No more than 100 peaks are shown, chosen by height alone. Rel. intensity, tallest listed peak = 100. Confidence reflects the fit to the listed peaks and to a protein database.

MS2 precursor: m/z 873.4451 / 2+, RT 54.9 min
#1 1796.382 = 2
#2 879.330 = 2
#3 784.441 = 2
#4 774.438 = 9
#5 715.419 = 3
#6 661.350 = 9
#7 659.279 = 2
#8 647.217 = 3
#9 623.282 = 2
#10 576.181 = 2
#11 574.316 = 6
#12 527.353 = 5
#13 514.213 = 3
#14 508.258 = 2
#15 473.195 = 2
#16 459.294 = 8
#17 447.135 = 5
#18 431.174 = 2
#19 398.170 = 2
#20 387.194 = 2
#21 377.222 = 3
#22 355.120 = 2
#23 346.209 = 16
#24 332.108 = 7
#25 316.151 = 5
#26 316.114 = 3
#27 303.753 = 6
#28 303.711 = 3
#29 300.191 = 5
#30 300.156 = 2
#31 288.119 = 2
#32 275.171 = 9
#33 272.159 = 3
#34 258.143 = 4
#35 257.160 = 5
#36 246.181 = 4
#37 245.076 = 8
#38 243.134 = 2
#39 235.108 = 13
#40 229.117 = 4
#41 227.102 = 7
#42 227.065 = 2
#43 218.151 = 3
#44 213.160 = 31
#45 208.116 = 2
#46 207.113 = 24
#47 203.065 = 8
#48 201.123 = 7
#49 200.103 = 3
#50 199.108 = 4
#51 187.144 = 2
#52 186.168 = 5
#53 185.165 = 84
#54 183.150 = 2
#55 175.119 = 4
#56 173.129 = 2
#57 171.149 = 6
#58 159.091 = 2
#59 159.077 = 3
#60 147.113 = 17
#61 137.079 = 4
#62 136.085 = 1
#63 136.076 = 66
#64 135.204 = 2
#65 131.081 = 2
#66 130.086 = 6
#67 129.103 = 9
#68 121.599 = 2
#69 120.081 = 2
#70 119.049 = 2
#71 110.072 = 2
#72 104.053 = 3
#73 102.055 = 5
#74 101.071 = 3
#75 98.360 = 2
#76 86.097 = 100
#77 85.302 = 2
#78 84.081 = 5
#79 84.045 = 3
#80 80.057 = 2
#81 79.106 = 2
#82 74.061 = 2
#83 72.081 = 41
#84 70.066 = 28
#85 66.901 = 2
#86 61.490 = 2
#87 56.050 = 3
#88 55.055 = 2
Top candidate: VISDEDEAILSDIAQK 99%
PTMs: none | Monoisotopic mass: 1744.8731 Da | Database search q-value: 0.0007 | Taxon: Fructobacillus tropaeoli | Observed mass: 1744.876 Da | Residues whose order the peaks leave open: V1-I2, D4-D6, E7-I9
Assigned peaks:
72.081 → immonium V
84.045 → immonium E-H2O
84.081 → immonium K-NH3
86.097 → immonium L/I
101.071 → immonium Q
102.055 → immonium E
129.103 → y1-H2O
130.086 → y1-NH3
147.113 → y1
173.129 → IS-CO internal
185.165 → a2
186.168 → a2 isotope
200.103 → AQ internal
201.123 → IS internal
203.065 → SD internal
213.160 → b2
227.065 → DE-H2O internal
229.117 → DI internal
245.076 → DE internal
257.160 → y2-H2O
258.143 → y2-NH3
275.171 → y2
300.156 → DIA internal
300.191 → b3
316.114 → DEA internal
316.151 → ISD internal
332.108 → SDE internal
346.209 → y3
447.135 → SDED internal
459.294 → y4
574.316 → y5
659.279 → b6
661.350 → y6
774.438 → y7

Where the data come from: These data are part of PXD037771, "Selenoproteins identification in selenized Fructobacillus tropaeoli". Material from Fructobacillus tropaeoli was analysed. Recorded for this sample: strain: CRL 2034; material: cell-free extract; medium: MRSf; time: 24 h growth; extract: size-exclusion chromatography selenium peak fraction, trypsin digest. The protease here was trypsin. Fragment spectra were generated by HCD and measured on Q Exactive HF.